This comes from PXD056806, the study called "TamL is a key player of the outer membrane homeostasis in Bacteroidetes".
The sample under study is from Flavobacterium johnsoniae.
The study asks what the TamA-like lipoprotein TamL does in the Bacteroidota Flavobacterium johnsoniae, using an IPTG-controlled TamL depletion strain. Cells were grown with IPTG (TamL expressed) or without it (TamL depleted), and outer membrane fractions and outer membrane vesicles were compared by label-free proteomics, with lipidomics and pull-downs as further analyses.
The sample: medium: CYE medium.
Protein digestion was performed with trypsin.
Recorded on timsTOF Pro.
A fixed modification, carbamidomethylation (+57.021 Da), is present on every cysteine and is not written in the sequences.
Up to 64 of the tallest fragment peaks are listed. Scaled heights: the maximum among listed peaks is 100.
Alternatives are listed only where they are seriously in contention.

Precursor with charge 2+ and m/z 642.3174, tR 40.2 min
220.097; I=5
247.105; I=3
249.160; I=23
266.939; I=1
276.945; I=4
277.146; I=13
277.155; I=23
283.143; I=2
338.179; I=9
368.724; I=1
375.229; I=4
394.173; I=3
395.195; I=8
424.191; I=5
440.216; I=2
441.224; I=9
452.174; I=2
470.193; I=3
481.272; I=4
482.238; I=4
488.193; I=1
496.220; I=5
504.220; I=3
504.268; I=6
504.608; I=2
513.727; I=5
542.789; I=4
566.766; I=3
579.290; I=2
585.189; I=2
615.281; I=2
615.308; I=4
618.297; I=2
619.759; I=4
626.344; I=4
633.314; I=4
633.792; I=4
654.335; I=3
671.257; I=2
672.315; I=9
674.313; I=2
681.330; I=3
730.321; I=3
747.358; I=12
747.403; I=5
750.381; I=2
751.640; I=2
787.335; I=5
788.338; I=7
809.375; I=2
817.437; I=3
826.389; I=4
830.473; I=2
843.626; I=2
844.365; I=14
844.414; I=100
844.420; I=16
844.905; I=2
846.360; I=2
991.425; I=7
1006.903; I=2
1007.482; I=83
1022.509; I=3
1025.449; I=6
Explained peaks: 375.229: y3 +ISR; 633.314: y5 +EE; 747.358: y6 +N; 844.414: y7 +P; 1007.482: y8 +Y; 277.155: b2 +YL; 440.216: b3 +Y; 615.308: y5-H2O; 826.389: y7-H2O; 249.160: a2; 633.792: precursor-NH3^2+
Suggested sequence: YLYPNEEISR
Confidence in the match: near certain, 99%
Modified residues: none; Molecular formula: C58H86N14O19; Calculated monoisotopic mass: 1282.6194 Da; Matched intensity: 54%; From protein: TonB-dependent siderophore receptor (Fjoh_4221, A5FC34); Location: 411-420; Protein's organism: Flavobacterium johnsoniae; Measured neutral mass: 1282.620 Da; Order not shown by the fragments: Y1-L2, I8-R10